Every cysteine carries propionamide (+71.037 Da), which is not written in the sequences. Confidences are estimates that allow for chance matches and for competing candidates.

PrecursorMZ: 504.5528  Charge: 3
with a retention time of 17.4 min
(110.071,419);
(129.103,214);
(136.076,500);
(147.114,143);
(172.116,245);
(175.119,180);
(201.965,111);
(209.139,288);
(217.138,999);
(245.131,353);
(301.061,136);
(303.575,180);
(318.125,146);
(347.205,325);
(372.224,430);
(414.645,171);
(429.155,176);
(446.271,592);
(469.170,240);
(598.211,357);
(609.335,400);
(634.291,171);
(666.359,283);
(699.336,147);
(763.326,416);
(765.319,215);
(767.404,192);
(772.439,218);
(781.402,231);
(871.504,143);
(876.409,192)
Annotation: 175.119 y1 +R, 347.205 y3 +AT, 446.271 y4 +V, 609.335 y5 +Y, 666.359 y6 +G, 767.404 y7 +T, 469.170 b4, 598.211 b5 +E, 414.645 b7-18^2, 110.071 imm H, 136.076 imm Y
Best candidate: HTDDEM[+15.9949]TGYVATR
Estimated probability: 0.99
Other possibilities: none in contention
Modified residues: oxidation on M6
Calculated monoisotopic mass: 1510.6358 Da
Share of listed intensity explained: 42%
Backbone bonds with an ion: 8 of 12
From protein: Mitogen-activated protein kinase 14 (MAPK14, A0ABZ3NNI7)
Organism: Bos taurus
Neutral mass: 1510.637 Da
Likely also present: MLEM[+15.9949]DPQK, 2+, precursor 504.23. Ions: 147.114 y1, 245.131 b2, 372.224 y3, 634.291 y5, 763.326 y6, 876.409 y7

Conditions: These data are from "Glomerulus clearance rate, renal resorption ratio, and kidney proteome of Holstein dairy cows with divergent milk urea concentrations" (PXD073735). The sample was prepared from Bos taurus. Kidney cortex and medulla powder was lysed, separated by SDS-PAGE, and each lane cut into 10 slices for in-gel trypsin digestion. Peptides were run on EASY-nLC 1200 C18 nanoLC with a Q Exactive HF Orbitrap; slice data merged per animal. Experimental condition: strain: German Holstein; material: kidney cortex and medulla; medium: total mixed ration, 15% crude protein. Protein cleavage by trypsin. Instrument used: Q Exactive HF.